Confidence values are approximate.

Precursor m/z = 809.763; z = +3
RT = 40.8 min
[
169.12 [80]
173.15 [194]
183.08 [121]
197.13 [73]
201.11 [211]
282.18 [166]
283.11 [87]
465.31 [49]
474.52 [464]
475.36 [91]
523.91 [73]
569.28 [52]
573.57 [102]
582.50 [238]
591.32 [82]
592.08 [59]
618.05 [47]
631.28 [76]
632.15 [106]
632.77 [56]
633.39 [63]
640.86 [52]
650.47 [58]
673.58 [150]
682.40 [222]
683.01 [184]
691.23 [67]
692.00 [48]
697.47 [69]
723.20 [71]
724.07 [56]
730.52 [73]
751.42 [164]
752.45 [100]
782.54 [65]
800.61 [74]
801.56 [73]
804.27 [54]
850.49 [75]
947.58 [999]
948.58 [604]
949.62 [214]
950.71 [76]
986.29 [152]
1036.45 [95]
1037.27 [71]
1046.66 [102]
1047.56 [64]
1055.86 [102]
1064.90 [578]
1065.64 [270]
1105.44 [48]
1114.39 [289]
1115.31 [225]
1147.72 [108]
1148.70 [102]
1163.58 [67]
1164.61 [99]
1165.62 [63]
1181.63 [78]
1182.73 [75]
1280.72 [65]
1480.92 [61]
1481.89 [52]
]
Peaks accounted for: y6 650.47, y7 751.42, y8 850.49, y9 947.58, y9(2+) 474.52, y10 1046.66, y10(2+) 523.91, y11 1147.72, y21(2+) 1036.45, y22(2+) 1064.90, y23(2+) 1114.39, b2 201.11, b13 1181.63, b13(2+) 591.32, b14 1280.72, b14(2+) 640.86, b16 1480.92, b2-18 183.08, b3-18 282.18, b13-18 1163.58, b15-18(2+) 682.40, a2 173.15, b13-18(2+) or y17(3+) 582.50, y22-18(2+) or b22(2+) 1055.86, y24(2+) or b13-17 1164.61, y7 isotope 752.45, y9 isotope 948.58, y10 isotope 1047.56, b16 isotope 1481.89
Interpretation: VTVGTAN(-nh3)GKPGDTVTVPVTFADVAK
Match confidence: 50%
Also possible: other, probability 50%
Precursor neutral mass: 2426.267 Da

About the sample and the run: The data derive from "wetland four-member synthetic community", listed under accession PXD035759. Sample details: organism: Ruminiclostridium cellulolyticum + Desulfovibrio vulgaris + Methanospirillum hungatei + Methanosaeta concilii; strain: H10 + Hildenborough + JF-1 + GP6; material: cells (quad-culture cell pellet); medium: modified VM medium with 10 g/L cellulose. The proteins were cleaved with trypsin. Acquisition: HCD on LTQ Orbitrap Elite. Fragment m/z values are accurate only to about 0.5.